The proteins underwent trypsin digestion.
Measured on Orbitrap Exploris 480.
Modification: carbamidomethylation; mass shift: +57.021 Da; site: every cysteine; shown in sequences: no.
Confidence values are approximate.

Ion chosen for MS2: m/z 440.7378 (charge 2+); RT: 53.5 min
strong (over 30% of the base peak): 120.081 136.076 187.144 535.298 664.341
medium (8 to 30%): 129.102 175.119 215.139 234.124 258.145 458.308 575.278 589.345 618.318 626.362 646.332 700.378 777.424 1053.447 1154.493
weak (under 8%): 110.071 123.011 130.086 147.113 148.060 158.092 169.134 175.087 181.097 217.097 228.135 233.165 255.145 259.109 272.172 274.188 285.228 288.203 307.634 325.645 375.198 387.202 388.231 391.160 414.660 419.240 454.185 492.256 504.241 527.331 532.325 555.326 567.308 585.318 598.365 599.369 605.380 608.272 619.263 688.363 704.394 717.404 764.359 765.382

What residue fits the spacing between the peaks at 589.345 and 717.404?
The step is 128.059; glutamine (Q) has residue mass 128.059 and matches it.

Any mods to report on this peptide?
Negative.

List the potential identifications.
YQGIFPR (confidence 99%)

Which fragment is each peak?
120.081 F immonium, 136.076 Y immonium, 158.092 y1-NH3+, 175.119 y1+, 255.145 y2-NH3+, 272.172 y2+, 419.240 y3+, 532.325 y4+, 589.345 y5+, 700.378 y6-NH3+, 717.404 y6+

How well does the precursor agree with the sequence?
Calculated m/z: 440.7374; error: +0.9 ppm.

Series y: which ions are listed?
y1, y2, y3, y4, y5 and y6.

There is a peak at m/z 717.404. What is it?
That's y6+ at m/z 717.404, in other words the last 6 residues (QGIFPR), charge 1+.